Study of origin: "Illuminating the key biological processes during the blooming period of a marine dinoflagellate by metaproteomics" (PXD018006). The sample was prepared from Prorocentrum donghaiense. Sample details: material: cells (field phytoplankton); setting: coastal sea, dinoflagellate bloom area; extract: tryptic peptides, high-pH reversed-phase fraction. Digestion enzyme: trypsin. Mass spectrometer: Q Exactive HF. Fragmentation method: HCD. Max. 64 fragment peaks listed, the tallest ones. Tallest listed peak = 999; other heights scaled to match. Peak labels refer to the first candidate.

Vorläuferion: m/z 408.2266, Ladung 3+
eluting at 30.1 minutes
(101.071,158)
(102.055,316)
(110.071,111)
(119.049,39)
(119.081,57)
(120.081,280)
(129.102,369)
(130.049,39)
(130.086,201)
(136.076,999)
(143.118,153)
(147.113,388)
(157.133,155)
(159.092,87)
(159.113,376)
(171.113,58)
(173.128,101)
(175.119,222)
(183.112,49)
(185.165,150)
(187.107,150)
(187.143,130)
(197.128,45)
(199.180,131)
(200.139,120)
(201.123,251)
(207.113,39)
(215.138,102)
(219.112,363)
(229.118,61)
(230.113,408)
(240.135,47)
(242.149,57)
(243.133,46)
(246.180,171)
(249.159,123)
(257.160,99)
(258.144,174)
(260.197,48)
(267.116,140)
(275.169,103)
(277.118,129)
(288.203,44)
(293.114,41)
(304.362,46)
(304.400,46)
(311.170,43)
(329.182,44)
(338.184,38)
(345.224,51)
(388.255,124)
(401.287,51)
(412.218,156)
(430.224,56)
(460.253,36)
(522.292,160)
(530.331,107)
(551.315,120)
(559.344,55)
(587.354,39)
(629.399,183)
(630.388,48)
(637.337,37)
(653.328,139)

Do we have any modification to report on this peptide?
No.

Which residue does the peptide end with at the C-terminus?
It is lysine (K).

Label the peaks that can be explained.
{"y1 +K": 147.113, "y2 +Q": 275.169, "y3 +L": 388.255, "y4 +Y": 551.315, "b2 +TQ": 230.113, "b3 +V": 329.182, "b4 +T": 430.224, "y1-H2O": 129.102, "y1-NH3": 130.086, "y2-H2O": 257.160, "y2-NH3": 258.144, "b3-H2O": 311.170, "b4-H2O": 412.218, "imm(Q)": 101.071, "imm(E)": 102.055, "imm(Y)": 136.076}

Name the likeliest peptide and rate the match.
TQVTIEYLQK (prob. 99%)

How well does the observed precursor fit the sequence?
Error -2.1 ppm vs. calculated m/z 408.2274.

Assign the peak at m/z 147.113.
The signal at m/z 147.113 is annotated y1: the last residue (K), charge 1+.